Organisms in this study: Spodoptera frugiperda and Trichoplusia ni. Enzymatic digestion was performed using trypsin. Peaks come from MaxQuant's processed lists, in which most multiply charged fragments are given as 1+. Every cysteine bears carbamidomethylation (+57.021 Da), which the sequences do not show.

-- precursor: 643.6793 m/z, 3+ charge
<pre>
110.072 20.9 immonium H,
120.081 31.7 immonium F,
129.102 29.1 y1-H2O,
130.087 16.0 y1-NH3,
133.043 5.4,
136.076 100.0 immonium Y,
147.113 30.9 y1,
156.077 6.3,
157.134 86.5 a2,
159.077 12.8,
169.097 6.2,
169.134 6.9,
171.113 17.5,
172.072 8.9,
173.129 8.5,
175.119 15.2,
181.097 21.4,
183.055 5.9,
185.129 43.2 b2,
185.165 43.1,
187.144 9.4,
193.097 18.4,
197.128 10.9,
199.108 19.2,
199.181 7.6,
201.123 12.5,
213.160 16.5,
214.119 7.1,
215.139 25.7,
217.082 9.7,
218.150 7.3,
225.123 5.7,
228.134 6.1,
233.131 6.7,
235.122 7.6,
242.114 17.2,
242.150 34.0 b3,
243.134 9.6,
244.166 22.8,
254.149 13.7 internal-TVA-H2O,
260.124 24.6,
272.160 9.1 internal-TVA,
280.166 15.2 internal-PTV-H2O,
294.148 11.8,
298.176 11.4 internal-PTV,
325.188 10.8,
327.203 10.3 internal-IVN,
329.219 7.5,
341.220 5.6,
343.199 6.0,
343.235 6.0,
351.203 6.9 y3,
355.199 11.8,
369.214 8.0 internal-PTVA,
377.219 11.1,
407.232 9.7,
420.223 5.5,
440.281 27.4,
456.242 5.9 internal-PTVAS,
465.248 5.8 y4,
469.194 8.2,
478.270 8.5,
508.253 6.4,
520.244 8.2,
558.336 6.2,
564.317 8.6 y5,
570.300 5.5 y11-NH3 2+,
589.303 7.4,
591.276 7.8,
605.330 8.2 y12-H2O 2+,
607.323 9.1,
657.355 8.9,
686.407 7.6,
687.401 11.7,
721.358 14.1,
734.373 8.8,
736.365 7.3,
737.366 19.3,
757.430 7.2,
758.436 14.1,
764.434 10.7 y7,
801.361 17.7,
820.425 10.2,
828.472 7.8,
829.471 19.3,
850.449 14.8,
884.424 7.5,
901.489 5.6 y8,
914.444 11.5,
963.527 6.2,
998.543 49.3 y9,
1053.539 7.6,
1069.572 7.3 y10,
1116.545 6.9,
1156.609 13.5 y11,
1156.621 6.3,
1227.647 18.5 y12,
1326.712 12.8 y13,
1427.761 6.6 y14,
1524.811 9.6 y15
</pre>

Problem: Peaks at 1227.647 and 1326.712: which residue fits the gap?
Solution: Difference 99.065, in line with valine (V) (residue mass 99.068).

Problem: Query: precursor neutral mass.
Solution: 1928.016 Da, from (m/z − 1.00728) × 3.

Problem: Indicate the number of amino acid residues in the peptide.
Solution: 19 amino acid residues.

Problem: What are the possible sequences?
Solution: {"AIGYPTVASAPHSIVNGFK": "99%"}

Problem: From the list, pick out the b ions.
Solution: b2 and b3.

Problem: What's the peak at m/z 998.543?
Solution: Peak m/z 998.543 -> y9: the last 9 residues (PHSIVNGFK), charge 1+.